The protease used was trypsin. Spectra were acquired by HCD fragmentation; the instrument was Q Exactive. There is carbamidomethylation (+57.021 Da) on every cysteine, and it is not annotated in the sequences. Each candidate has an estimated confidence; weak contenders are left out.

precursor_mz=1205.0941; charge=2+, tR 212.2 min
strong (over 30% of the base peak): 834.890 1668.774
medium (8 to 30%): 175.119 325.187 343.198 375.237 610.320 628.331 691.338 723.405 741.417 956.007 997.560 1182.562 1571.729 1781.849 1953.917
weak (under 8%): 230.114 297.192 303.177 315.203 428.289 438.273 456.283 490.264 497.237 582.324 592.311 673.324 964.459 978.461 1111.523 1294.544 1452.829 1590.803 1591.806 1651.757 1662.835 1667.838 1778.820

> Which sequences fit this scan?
{"AGTIIGDLPPYEAFCIGGSN(deam)SIR": "very strong"}

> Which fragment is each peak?
y1 (175.119), y3 (375.237), y4 (490.264), y7 (691.338), y9 (964.459), y10 (1111.523), y11 (1182.562), y14 (1571.729), y15 (1668.774), y15²⁺ (834.890), y16 (1781.849), y18 (1953.917), b3 (230.114), b4 (343.198), b5 (456.283), b7 (628.331), b8 (741.417), y7-H2O (673.324), y15-NH3 (1651.757), b4-H2O (325.187), b5-H2O (438.273), b7-H2O (610.320), b8-H2O (723.405), a4 (315.203), a5 (428.289)

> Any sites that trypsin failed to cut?
The peptide contains none.

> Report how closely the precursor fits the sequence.
We calculate m/z 1205.0914, so the error is +2.3 ppm.

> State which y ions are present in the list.
y1, y3, y4, y7, y9, y10, y11, y14, y15, y16 and y18.

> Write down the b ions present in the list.
b3, b4, b5, b7 and b8.